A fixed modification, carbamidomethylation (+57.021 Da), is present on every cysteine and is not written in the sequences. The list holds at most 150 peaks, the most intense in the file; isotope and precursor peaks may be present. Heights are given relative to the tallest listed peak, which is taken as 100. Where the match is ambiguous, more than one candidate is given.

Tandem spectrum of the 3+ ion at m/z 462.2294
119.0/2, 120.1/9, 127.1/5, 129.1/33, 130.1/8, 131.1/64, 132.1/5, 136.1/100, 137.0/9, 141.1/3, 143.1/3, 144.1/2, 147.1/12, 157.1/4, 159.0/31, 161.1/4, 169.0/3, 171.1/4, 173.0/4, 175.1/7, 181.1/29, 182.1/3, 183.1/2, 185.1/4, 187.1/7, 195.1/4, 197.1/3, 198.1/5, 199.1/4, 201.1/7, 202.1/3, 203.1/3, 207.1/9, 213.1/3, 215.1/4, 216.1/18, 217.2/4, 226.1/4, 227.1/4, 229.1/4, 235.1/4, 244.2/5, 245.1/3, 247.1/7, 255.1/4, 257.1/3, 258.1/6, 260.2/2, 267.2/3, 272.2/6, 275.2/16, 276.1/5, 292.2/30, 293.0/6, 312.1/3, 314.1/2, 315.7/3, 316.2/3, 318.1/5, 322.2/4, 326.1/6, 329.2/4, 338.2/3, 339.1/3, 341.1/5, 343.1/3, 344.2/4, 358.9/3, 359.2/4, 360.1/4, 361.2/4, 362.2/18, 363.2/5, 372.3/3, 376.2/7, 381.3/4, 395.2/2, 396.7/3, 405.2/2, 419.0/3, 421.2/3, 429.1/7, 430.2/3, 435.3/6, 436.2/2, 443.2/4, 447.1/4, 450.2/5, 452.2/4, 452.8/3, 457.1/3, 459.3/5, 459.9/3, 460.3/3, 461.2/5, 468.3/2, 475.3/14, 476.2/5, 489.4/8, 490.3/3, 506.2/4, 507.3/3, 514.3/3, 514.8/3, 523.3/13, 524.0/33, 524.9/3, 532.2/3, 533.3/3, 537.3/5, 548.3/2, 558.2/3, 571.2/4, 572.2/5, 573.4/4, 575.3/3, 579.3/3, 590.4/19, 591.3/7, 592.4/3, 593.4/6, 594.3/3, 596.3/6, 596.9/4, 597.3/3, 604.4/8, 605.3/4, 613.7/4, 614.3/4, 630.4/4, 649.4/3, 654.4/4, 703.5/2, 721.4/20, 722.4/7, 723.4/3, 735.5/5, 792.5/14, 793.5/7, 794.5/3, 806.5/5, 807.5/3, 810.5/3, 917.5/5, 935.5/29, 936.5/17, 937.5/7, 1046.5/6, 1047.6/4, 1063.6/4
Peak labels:
y(1)+ +K 147.1
y(2)+ +K 275.2
y(3)+ +S 362.2
y(4)+ +I 475.3
y(5)+ +D 590.4
y(6)+ +M 721.4
y(7)+ +A 792.5
y(8)+ +E[Methyl] 935.5
y(9)+ +Q 1063.6
b(2)+ +SA 159.0
b(3)+ +Y 322.2
b(4)+ +Q 450.2
y(1)-H2O+ 129.1
y(9)-H2O++ 523.3
a(2)+ 131.1
Y immonium 136.1
y(3)+ isotope 363.2
y(4)+ isotope 476.2
y(5)+ isotope 591.3
y(6)+ isotope 722.4
y(7)+ isotope 793.5
y(8)+ isotope 936.5
Ranked matches: {"SAYQE[Methyl]AMDISKK": "high"}
PTMs: methylation on E5
Chemical formula: C59H97N15O21S
Mass error: -2.9 ppm
Matched intensity: 42%
Bond coverage: 10 of 11
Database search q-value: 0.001
Protein match: 14-3-3 protein sigma (SFN, P31947)
Location: 149-160
Taxon: Homo sapiens
Neutral mass: 1383.666 Da
Order not shown by the fragments: S1-A2

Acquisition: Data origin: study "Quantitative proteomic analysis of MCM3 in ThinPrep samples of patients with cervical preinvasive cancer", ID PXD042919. Organism of origin: Homo sapiens. Peptides were produced with trypsin as the protease. Fragment masses are of low resolution, good to about 0.5 m/z.